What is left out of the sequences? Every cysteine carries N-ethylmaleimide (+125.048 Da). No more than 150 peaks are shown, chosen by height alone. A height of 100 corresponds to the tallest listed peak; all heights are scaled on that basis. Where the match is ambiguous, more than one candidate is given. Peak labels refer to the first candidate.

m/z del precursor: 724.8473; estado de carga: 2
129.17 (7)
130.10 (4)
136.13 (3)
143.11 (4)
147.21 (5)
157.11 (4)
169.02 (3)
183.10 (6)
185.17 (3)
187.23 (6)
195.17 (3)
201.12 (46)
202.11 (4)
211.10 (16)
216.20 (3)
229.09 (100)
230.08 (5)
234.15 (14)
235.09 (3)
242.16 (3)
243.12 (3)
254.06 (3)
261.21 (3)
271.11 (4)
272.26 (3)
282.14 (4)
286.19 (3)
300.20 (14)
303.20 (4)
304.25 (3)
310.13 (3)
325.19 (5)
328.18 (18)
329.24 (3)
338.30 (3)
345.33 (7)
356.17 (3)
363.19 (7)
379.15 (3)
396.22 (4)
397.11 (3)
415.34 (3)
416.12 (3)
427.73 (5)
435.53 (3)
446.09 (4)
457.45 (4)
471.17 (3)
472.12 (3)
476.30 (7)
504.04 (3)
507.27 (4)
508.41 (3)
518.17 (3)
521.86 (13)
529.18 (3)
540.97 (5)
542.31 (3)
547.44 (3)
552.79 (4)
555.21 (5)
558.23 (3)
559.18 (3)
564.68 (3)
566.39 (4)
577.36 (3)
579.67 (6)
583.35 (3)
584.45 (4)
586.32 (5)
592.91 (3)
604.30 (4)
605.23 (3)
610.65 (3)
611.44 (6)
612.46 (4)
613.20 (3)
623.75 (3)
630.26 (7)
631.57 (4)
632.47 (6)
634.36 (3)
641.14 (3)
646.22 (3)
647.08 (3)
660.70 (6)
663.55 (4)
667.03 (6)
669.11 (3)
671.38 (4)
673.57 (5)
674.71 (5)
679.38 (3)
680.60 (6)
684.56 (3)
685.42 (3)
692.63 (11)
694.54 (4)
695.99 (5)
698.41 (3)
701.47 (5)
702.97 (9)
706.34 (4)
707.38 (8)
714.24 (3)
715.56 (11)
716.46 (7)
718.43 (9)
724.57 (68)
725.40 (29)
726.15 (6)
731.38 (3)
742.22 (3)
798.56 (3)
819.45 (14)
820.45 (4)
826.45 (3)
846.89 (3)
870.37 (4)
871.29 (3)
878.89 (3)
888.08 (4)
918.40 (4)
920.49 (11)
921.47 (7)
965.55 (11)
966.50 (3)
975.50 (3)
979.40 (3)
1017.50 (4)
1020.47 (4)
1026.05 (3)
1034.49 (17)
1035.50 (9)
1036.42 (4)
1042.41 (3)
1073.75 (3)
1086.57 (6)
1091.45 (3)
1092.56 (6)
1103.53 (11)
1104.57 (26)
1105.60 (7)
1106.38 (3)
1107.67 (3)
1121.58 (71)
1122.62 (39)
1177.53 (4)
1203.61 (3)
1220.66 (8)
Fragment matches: 147.21 y1 +K | 234.15 y2 +S | 363.19 y3 +E | 476.30 y4 +L | 604.30 y5 +Q | 718.43 y6 +N | 819.45 y7 +T | 920.49 y8 +T | 1034.49 y9 +N | 1121.58 y10 +S | 1220.66 y11 +V | 229.09 b2 +(+42.01)-DA | 328.18 b3 +V | 529.18 b5 +SN | 630.26 b6 +T | 731.38 b7 +T | 1086.57 b10 +NQL | 129.17 y1-H2O | 216.20 y2-H2O | 586.32 y5-H2O | 1017.50 y9-NH3 | 1103.53 y10-H2O | 1104.57 y10-NH3 | 1203.61 y11-NH3 | 211.10 b2-H2O | 310.13 b3-H2O | 201.12 a2 | 300.20 a3 | 820.45 y7 isotope | 921.47 y8 isotope | 1035.50 y9 isotope | 1105.60 y10-NH3 isotope | 1122.62 y10 isotope
Assignment: (+42.01)-DAVSNTTNQLESK, 80%; or another sequence or form, 20%
Measured neutral mass: 1447.680 Da

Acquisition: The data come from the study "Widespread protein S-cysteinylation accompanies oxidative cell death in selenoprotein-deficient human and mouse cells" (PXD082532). Species in the dataset: Homo sapiens and Mus musculus. The sample: extract: in-gel tryptic digest. enzyme=trypsin. The instrument was Orbitrap Fusion Lumos, and the fragmentation method was HCD. MS2 resolution: low (0.5 m/z tolerance).